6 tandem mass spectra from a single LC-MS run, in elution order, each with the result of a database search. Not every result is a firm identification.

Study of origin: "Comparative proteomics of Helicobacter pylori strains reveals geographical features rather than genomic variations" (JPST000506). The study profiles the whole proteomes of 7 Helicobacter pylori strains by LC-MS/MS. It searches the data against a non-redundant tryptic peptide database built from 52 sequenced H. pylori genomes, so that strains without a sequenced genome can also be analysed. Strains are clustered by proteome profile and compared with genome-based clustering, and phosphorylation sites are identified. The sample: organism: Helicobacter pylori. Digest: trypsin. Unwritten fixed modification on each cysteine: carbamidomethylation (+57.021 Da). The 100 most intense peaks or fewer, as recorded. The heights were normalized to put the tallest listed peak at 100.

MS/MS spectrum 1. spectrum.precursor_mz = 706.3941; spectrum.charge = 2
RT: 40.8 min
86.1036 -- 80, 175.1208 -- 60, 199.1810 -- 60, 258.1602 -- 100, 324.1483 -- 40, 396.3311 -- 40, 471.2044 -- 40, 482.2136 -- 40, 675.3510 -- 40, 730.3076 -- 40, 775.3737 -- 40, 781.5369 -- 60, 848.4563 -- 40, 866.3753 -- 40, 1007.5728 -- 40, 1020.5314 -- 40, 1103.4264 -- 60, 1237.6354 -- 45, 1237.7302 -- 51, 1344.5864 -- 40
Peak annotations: -
Peptide call: not identified

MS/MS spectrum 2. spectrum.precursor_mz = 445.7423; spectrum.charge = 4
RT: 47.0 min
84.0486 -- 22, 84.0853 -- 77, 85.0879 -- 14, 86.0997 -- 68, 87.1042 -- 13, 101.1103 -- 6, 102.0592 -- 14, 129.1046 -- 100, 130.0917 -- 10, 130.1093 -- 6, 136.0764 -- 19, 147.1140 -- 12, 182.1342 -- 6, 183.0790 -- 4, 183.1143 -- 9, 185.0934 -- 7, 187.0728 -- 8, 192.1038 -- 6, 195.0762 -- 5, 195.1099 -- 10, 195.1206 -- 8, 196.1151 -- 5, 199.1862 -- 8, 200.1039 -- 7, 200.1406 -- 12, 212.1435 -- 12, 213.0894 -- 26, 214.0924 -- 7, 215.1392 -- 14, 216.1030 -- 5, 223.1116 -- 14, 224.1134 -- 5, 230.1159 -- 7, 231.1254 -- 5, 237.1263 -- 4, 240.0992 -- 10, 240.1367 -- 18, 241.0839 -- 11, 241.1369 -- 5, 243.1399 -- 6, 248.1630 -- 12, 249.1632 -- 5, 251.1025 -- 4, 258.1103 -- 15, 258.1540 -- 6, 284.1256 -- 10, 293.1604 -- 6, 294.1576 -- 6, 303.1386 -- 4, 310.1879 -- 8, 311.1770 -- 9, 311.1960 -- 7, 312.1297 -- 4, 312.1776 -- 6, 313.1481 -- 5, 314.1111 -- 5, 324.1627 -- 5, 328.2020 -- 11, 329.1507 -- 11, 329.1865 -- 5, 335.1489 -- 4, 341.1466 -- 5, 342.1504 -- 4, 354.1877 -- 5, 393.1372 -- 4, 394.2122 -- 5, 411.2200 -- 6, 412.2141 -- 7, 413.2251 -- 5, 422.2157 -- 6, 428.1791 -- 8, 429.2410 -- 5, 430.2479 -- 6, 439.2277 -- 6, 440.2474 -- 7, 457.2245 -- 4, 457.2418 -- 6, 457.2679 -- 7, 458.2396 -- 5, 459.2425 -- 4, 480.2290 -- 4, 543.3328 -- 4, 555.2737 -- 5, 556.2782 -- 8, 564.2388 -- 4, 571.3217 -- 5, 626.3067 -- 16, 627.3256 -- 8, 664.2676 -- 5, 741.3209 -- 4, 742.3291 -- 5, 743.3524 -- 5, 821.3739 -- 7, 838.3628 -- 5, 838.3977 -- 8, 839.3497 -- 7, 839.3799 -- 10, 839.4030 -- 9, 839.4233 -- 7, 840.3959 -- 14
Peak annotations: -
Peptide call: no reliable match

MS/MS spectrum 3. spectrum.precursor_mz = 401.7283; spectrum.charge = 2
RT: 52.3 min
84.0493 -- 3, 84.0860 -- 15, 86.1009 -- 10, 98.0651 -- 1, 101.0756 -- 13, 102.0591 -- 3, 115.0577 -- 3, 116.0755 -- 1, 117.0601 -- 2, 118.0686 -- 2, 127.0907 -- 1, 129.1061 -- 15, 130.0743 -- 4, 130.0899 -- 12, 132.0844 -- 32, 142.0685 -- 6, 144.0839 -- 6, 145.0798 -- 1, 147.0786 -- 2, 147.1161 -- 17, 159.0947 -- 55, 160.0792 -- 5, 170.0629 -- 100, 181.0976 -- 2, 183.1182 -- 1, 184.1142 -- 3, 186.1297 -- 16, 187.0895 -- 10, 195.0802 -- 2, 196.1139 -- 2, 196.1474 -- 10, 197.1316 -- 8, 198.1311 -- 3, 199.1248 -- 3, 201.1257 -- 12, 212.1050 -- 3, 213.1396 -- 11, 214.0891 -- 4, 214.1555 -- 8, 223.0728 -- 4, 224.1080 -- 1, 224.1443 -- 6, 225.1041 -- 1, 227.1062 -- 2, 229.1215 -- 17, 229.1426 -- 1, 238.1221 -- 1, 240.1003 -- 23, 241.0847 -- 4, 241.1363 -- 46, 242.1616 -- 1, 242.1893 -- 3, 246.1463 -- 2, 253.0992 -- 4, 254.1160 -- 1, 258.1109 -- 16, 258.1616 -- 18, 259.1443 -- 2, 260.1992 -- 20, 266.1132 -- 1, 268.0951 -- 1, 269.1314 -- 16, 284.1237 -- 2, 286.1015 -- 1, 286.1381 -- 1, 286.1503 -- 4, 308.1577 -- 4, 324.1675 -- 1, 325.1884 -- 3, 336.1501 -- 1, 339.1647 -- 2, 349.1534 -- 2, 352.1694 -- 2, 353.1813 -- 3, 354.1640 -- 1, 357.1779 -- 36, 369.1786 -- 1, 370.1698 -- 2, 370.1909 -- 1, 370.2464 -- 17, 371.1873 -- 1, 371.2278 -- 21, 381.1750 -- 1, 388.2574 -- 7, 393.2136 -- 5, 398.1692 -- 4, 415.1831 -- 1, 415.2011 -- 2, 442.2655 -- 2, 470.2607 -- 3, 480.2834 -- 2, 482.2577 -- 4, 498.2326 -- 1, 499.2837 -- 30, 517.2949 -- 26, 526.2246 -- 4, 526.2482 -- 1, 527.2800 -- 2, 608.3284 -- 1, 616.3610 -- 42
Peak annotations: -
Peptide call: unidentified

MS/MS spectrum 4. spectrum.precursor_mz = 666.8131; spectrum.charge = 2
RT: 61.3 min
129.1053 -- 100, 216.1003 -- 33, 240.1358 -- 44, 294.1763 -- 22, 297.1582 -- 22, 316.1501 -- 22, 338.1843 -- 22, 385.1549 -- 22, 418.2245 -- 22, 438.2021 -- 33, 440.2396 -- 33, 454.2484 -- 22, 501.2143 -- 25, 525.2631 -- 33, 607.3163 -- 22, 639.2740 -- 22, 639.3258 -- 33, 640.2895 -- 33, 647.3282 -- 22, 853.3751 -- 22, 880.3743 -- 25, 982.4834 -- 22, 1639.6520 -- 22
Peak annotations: -
Peptide call: unassigned

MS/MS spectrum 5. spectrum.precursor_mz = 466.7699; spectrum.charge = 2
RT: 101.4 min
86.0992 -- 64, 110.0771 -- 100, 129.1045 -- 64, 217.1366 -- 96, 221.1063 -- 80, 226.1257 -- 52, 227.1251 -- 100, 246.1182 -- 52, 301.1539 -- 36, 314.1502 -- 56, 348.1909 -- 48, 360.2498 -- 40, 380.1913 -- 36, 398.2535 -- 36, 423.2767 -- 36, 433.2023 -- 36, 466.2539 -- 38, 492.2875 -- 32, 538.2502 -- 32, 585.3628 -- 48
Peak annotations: -
Peptide call: none found

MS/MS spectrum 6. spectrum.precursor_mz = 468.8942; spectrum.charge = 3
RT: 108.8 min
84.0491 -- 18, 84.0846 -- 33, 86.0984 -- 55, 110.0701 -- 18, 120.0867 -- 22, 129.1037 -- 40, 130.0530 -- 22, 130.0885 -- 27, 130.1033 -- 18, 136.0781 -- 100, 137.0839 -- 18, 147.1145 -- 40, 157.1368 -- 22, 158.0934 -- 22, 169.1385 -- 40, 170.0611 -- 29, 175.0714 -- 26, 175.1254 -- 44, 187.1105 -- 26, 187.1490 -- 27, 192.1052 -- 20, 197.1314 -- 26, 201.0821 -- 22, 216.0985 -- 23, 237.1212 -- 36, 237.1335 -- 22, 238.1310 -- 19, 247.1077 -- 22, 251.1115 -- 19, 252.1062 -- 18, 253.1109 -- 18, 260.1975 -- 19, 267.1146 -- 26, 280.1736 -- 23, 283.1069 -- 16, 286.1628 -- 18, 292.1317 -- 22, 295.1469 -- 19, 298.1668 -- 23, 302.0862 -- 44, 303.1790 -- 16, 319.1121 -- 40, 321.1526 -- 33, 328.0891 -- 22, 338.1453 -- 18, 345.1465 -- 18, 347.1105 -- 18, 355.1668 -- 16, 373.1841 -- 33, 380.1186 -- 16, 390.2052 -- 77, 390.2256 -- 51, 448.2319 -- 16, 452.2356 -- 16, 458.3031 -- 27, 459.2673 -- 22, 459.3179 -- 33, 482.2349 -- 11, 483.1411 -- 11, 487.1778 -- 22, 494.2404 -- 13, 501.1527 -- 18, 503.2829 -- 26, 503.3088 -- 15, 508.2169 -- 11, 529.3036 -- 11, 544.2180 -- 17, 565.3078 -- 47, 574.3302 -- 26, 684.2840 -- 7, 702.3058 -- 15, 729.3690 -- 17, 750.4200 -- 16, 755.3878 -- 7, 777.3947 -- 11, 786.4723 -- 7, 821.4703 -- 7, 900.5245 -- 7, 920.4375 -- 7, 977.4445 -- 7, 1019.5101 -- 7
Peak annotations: -
Peptide call: no confident match